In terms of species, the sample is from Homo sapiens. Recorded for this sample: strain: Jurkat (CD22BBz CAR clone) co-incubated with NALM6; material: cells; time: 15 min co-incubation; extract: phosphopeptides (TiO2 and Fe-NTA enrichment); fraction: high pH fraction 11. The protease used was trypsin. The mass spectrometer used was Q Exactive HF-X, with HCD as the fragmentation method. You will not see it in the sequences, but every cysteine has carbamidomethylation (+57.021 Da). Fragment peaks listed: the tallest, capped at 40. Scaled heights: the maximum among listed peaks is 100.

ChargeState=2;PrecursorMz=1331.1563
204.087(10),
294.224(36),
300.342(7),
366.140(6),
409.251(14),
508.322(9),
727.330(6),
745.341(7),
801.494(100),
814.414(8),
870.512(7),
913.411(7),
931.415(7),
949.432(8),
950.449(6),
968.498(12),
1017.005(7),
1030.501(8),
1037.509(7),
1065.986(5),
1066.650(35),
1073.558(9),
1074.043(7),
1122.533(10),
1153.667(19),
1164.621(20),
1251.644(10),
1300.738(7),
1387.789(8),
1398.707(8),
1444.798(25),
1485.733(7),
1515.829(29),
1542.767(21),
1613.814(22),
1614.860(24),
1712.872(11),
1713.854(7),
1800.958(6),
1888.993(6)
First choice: IDTTSSASWVAGSFSPVS[+79.9663]PPVVDLR[+6.0201]
How sure: 99%
Elemental formula: C109[13C]6H180N29O41P
Calculated mass: 2660.2830 Da
Matched intensity: 77%
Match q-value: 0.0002
Protein match: Inhibitor of Bruton tyrosine kinase (IBTK, Q9P2D0)
Location: 1099-1123
Protein's organism: Homo sapiens
Peak assignments:
mz,ion
801.494,y7
294.224,y2
1066.650,y10-H3PO4
1515.829,y15-H3PO4
1444.798,y14-H3PO4
1613.814,y15
1542.767,y14
1164.621,y10
1153.667,y11-H3PO4
409.251,y3
968.498,y8
1712.872,y16
1251.644,y11
508.322,y4
1030.501,b10-H2O
949.432,b9
1387.789,y13-H3PO4
1398.707,y12
931.415,b9-H2O
1300.738,y12-H3PO4
745.341,b8-H2O
870.512,y8-H3PO4
1485.733,y13
1800.958,y17-H3PO4